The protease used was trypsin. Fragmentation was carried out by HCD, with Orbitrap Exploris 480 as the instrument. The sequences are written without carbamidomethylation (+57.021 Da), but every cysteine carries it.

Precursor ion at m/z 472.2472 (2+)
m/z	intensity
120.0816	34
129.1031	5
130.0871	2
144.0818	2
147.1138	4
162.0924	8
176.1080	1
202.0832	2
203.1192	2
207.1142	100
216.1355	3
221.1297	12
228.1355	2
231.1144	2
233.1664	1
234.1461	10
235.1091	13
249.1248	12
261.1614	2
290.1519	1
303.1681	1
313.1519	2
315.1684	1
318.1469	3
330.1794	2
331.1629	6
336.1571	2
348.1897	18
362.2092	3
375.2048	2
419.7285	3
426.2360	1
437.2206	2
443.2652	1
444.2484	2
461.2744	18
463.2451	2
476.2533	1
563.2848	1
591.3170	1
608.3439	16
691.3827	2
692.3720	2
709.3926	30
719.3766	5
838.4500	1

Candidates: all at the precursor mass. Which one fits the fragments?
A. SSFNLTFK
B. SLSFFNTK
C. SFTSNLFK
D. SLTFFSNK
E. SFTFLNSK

Option: E; peptide: SFTFLNSK. Matched b and y fragment ions: 1 for A, 2 for B, 6 for C, 2 for D and 8 for E.

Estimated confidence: 99%
Peak assignments: a2 = 207.11; imm. F = 120.08; y6 = 709.39; y4 = 461.27; y3 = 348.19; y5 = 608.34; b2 = 235.11; int FT-CO = 221.13; int FT = 249.12; y2 = 234.15; y3-NH3 = 331.16; y1-H2O = 129.10; y1 = 147.11; int TFL = 362.21; y7-H2O 2+ = 419.73; b3-H2O = 318.15; y2-H2O = 216.14; p-H2O 2+ = 463.25; y6-NH3 = 692.37; y6-H2O = 691.38; y4-NH3 = 444.25; int FT-H2O = 231.11; int LN = 228.14; b3 = 336.16; int FLN = 375.20; y3-H2O = 330.18; y1-NH3 = 130.09; int FL = 261.16; int NS = 202.08; int LNS = 315.17; int FL-CO = 233.17; int TFLN = 476.25; y4-H2O = 443.27; y5-NH3 = 591.32; y7-H2O = 838.45